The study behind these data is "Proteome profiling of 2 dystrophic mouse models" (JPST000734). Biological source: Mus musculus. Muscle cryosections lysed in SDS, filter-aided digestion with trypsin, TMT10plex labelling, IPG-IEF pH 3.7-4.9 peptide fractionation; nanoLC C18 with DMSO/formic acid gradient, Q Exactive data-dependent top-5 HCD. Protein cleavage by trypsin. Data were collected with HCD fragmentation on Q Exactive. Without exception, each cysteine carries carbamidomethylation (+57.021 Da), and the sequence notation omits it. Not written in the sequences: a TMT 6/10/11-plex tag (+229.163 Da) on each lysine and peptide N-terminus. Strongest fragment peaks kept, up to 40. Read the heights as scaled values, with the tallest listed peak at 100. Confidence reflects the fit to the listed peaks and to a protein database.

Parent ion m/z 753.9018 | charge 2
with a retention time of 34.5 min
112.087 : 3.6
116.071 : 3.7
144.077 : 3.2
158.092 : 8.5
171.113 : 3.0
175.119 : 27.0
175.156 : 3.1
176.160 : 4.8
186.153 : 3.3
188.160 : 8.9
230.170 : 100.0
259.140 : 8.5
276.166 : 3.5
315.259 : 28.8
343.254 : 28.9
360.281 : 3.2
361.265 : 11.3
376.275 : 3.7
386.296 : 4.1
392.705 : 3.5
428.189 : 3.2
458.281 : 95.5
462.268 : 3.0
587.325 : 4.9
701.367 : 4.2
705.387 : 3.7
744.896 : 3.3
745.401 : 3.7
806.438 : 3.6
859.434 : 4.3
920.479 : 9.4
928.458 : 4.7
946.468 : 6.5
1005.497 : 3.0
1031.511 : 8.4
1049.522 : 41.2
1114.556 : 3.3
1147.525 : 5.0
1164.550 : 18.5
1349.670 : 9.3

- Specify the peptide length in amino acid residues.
  Residues: 12.

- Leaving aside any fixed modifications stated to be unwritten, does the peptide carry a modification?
  Yep: deamidation on N2.

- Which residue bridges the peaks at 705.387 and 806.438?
  The residue mass of threonine (T) is 101.048, which matches the gap of 101.051.

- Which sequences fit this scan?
  - IN(deam)ENTGSVSVTR	0.99

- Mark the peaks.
  112.087: Imm-R-NH3
158.092: y1-NH3
175.119: y1
230.170: cleaved tag
259.140: y2-NH3
276.166: y2
315.259: a1
343.254: b1
458.281: b2
462.268: y4
587.325: b3
701.367: b4
705.387: y7
744.896: p-H2O++
745.401: p-H2O++ isotope
806.438: y8
859.434: b6
920.479: y9
928.458: b7-H2O
946.468: b7
1031.511: y10-H2O
1049.522: y10
1114.556: b9-H2O
1147.525: y11-NH3
1164.550: y11

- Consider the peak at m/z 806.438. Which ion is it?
  The ion y8 accounts for m/z 806.438: the last 8 residues (TGSVSVTR), charge 1+.

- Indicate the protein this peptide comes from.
  Cadherin-13 (Cdh13, Q9WTR5), residues 190 to 201 (other genes whose proteins hold it: 2).